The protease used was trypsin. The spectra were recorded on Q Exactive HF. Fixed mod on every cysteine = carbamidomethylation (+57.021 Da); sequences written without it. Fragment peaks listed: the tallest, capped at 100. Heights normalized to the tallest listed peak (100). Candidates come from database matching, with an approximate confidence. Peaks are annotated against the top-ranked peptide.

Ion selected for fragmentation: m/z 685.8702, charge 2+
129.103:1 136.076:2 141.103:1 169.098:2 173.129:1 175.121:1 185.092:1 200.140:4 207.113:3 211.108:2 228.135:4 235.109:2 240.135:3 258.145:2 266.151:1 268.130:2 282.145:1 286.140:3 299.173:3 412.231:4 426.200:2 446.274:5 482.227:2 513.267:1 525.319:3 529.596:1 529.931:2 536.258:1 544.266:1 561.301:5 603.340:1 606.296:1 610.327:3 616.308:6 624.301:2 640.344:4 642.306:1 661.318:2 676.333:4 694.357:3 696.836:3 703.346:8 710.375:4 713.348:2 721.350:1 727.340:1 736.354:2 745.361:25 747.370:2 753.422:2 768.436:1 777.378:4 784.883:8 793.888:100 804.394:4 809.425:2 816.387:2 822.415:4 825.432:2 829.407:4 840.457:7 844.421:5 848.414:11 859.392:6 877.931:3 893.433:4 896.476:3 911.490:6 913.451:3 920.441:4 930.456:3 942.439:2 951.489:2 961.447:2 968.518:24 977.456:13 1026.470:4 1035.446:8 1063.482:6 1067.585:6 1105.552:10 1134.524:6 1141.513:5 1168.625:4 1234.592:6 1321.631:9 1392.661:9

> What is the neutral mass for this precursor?
1369.726 Da, from (m/z − 1.00728) × 2.

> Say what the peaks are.
412.231 (y3 +HQK) | 525.319 (y4 +I) | 640.344 (y5 +D) | 753.422 (y6 +I) | 840.457 (y7 +S) | 911.490 (y8 +A) | 968.518 (y9 +G) | 1067.585 (y10 +V) | 1168.625 (y11 +T) | 129.103 (y1-H2O) | 258.145 (y2-NH3) | 951.489 (y9-NH3) | 185.092 (b2-H2O) | 286.140 (b3-H2O) | 513.267 (b6-H2O)

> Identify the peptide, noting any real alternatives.
* TTTVGASIDIHQK, firm
Likely interfering peptide: NLAPAPPASEKEATDDAVTR (3+, m/z 685.01): 175.121 (y1) | 228.135 (b2) | 299.173 (b3) | 446.274 (y4) | 561.301 (y5) | 777.378 (y7) | 848.414 (y8) | 977.456 (y9) | 1105.552 (y10) | 1234.592 (y11) | 1321.631 (y12) | 1392.661 (y13)